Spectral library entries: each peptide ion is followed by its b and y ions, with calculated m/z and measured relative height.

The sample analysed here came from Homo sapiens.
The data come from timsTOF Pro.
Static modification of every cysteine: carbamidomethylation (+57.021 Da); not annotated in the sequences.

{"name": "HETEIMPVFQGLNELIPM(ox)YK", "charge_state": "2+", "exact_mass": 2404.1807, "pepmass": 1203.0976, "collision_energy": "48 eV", "peaks": {"457.212": [100, "y3+"],"554.264": [95, "y4+"],"610.283": [95, "b5+"],"1321.682": [88, "y11+"],"1084.513": [86, "b9+"],"1193.623": [73, "y10+"],"909.475": [55, "y7+"],"741.324": [49, "b6+"]}}

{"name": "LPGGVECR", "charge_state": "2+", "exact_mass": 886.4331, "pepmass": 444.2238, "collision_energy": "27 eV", "peaks": {"677.304": [100, "y6+"],"620.282": [63, "y5+"],"335.150": [37, "y2+"],"464.192": [31, "y3+"],"774.356": [16, "y7+"],"713.329": [14, "b7+"],"563.261": [5, "y4+"]}}

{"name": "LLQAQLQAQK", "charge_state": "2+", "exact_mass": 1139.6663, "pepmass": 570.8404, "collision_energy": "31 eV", "peaks": {"554.330": [100, "b5+"],"914.505": [92, "y8+"],"355.234": [61, "b3+"],"715.410": [61, "y6+"],"474.267": [52, "y4+"],"786.447": [49, "y7+"],"667.414": [46, "b6+"]}}

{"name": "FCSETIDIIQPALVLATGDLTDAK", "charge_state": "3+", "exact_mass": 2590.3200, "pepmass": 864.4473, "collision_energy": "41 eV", "peaks": {"891.442": [100, "y9+"],"853.340": [65, "b7+"],"820.405": [61, "y8+"],"333.177": [56, "y3+"],"1207.566": [55, "b10+"],"719.357": [50, "y7+"],"625.229": [47, "b5+"],"662.336": [44, "y6+"],"1004.526": [43, "y10+"],"1034.580": [37, "y20++"],"1375.656": [35, "b12+"],"738.313": [34, "b6+"],"1103.594": [33, "y11+"],"966.424": [31, "b8+"],"1384.768": [30, "y14+"],"547.309": [29, "y5+"],"1079.508": [26, "b9+"],"524.181": [20, "b4+"],"692.888": [19, "y14++"],"927.515": [18, "y18++"]}}